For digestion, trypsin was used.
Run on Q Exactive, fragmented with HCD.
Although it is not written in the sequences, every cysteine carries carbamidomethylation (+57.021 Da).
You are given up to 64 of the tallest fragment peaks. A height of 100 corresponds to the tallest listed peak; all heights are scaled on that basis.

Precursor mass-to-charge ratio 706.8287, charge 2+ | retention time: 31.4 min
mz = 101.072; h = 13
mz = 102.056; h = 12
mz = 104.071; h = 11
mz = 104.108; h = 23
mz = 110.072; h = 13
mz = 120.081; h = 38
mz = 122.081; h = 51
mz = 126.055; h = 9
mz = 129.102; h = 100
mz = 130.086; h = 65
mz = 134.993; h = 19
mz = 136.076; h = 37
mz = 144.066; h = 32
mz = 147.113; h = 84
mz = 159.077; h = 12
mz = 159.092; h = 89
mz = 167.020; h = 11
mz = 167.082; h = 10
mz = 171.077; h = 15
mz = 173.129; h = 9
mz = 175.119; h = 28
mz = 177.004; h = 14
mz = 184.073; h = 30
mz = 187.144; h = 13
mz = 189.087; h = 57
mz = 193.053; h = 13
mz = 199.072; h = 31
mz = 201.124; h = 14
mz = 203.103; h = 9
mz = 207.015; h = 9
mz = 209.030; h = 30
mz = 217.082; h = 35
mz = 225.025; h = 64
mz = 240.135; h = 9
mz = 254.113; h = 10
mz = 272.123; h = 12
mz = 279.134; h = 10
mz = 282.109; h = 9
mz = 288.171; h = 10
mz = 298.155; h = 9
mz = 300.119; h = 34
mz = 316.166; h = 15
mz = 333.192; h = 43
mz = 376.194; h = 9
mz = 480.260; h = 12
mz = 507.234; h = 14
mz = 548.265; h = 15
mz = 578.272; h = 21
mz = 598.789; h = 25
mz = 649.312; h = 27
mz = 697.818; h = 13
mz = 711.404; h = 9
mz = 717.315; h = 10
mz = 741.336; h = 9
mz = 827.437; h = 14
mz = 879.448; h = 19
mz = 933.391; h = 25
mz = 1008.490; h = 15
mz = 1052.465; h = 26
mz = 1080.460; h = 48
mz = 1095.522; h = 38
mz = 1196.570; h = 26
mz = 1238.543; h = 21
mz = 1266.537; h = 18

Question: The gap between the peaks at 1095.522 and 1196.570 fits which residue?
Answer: Observed 101.048, residue mass 101.048, matched to threonine (T).

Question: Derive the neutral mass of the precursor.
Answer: It is 1411.643 Da, since (m/z − 1.00728) × 2 gives that value.

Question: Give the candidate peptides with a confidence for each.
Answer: DTTSENREFWK
Reliability: firm, 99%

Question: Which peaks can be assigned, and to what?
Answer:
- y1, 147.113
- y2, 333.192
- y3, 480.260
- y6, 879.448
- y7, 1008.490
- y8, 1095.522
- y8 2+, 548.265
- y9, 1196.570
- y9 2+, 598.789
- y10 2+, 649.312
- b2, 217.082
- b8, 933.391
- b9, 1080.460
- b10, 1266.537
- y1-H2O, 129.102
- y1-NH3, 130.086
- y2-NH3, 316.166
- b2-H2O, 199.072
- b3-H2O, 300.119
- a2, 189.087
- a9, 1052.465
- a10, 1238.543
- parent-H2O 2+, 697.818
- int TT, 203.103
- immonium E, 102.056
- immonium F, 120.081
- immonium W, 159.092

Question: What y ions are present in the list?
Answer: y1, y2, y3, y6, y7, y8, y9 and y10.

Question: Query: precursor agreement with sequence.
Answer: Calculated m/z 706.8257 implies an error of +4.3 ppm.

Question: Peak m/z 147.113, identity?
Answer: m/z 147.113: y1, the last residue (K), charge 1+.